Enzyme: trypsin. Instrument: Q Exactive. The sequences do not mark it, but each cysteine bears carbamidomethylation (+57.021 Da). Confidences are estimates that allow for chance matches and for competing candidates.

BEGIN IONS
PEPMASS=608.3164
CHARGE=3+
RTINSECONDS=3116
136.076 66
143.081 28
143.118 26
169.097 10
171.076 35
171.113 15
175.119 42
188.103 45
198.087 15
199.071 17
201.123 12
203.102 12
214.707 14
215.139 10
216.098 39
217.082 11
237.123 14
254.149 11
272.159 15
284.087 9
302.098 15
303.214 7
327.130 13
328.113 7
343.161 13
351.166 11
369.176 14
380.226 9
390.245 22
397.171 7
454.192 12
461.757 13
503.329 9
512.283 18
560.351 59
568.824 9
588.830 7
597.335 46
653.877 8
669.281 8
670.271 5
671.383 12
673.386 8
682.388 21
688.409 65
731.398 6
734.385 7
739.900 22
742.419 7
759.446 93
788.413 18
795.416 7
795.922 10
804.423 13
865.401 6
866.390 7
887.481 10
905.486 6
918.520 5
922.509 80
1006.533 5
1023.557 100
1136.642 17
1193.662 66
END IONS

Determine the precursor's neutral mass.
1821.927 Da, found by subtracting 1.00728 from the m/z and multiplying the difference by 3.

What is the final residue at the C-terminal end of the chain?
Arginine, symbol R.

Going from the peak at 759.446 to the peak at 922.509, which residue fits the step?
The interval measures 163.063 and matches tyrosine (Y), residue mass 163.063.

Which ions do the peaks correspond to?
y9	1023.56
y7	759.45
y8	922.51
immonium Y	136.08
y11	1193.66
y6	688.41
y5	560.35
y11^2	597.34
a2	188.10
y1	175.12
b2	216.10
int. GI-28	143.12
y14^2	739.90
y3	390.25
y13^2	682.39
y9^2	512.28
b2-17	199.07
y10	1136.64
int. EDG	302.10
b2-18	198.09
int. GLT	272.16
int. GI	171.11
int. DGIG	343.16
b3-18	327.13
y15^2	804.42
y8^2	461.76
int. LS	201.12
y6-17	671.38
int. GLT-18	254.15
y15-18^2 isotope	795.92
int. LT	215.14
y7^2	380.23
int. EDG-18	284.09
y10^2	568.82
y4	503.33
y13-18^2	673.39
y12^2	653.88
b7-18	669.28
y15-18^2	795.42
y7-17	742.42
y2	303.21
b3-17	328.11
y8-17	905.49
y9-17	1006.53
b7-17	670.27

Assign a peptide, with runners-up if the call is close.
NTEDGIGLTYAQGLSKR
How sure: 0.99
Competing matches: -

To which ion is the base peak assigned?
For m/z 1023.557, the assignment is y9: the last 9 residues (TYAQGLSKR), charge 1+.

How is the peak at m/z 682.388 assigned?
m/z 682.388 represents y13^2, namely the last 13 residues (GIGLTYAQGLSKR), charge 2+.

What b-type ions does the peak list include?
b2.